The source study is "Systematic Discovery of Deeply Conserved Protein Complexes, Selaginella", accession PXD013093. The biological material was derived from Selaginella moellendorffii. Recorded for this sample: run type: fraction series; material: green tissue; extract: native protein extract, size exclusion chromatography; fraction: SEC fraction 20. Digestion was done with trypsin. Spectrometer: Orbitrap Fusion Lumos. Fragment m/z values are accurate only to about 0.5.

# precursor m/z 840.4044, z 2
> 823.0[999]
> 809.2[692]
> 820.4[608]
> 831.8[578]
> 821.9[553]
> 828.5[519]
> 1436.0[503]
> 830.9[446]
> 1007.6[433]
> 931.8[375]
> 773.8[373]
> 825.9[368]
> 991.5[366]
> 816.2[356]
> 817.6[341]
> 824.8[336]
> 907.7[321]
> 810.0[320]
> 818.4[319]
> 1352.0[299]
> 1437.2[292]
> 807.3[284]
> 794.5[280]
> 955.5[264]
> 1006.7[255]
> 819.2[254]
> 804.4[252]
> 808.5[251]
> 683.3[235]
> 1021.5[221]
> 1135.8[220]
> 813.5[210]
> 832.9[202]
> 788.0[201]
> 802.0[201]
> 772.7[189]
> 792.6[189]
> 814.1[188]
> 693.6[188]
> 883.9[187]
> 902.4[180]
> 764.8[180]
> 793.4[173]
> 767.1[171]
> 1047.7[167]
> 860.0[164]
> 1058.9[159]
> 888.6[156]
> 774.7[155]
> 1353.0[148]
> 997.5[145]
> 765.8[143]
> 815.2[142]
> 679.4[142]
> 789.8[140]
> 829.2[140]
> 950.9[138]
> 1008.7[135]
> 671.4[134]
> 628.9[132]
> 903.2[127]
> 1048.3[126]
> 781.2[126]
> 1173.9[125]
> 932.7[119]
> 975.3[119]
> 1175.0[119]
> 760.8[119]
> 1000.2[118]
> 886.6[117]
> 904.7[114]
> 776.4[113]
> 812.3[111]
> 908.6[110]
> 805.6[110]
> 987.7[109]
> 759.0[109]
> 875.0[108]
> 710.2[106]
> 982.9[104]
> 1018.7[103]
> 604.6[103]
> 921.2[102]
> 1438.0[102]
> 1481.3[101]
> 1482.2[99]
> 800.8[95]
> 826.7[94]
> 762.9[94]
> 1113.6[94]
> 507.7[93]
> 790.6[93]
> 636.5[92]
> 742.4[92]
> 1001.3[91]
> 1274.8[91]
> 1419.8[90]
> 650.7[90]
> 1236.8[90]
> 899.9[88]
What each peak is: 507.7 y5 | 693.6 y7 +AD | 792.6 y8 +V | 907.7 y9 +D | 1006.7 y10 +V | 1135.8 y11 +E | 1236.8 y12 +T | 1352.0 y13 +D | 773.8 b7 | 888.6 b8 +D | 987.7 b9 +V | 1173.9 b11 +AD | 1274.8 b12 +T | 831.8 precursor-H2O(2+) | 774.7 b7 iso1 | 908.6 y9 iso1 | 1353.0 y13 iso1
Interpretation: KAEDTEVDVADTSATK
How sure: fairly high
Molecular formula: C68H114N18O31; Calculated mass: 1678.7897 Da; Precursor mass error: +2.7 ppm; Matched intensity: 17%; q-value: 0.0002